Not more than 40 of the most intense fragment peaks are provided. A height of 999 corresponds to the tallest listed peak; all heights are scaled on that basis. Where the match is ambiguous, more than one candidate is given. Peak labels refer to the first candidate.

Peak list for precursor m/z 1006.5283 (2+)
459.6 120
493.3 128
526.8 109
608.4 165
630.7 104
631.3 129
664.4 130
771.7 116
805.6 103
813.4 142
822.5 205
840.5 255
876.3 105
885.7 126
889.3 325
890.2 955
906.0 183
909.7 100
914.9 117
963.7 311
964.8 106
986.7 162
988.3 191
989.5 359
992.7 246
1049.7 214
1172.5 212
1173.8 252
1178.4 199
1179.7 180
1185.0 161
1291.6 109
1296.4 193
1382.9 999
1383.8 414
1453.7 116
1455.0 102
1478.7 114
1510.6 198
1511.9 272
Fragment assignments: 813.4 -> y6, 1172.5 -> y9 +PFD, 1382.9 -> y11 +PI, 1453.7 -> y12 +A, 1510.6 -> y13 +G, 805.6 -> y14++ +V, 889.3 -> y16++ +PA, 840.5 -> b9, 822.5 -> b9-H2O, 1383.8 -> y11 isotope
Likeliest peptide: AYPAVGAPIPFDEILYNR[Label:13C(6)], strong
PTMs: a heavy SILAC label on R18; Explained intensity: 34%; Cleavages seen: 7 of 17; Protein's organism: Mus musculus; Measured neutral mass: 2011.042 Da; Stretches of unproven order: A1-Y2, P3-A4, P8-I9, P10-D12, E13-R18

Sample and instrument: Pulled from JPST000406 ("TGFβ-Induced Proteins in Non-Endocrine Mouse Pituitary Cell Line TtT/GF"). Origin (species): Mus musculus. Sample details: strain: TtT/GF; material: cultured cells; silac mix: vehicle (light) and TGFβ (heavy); fraction: fraction 4. The proteins underwent trypsin digestion. Instrument: LTQ Orbitrap. Fragment tolerance: 0.5 m/z.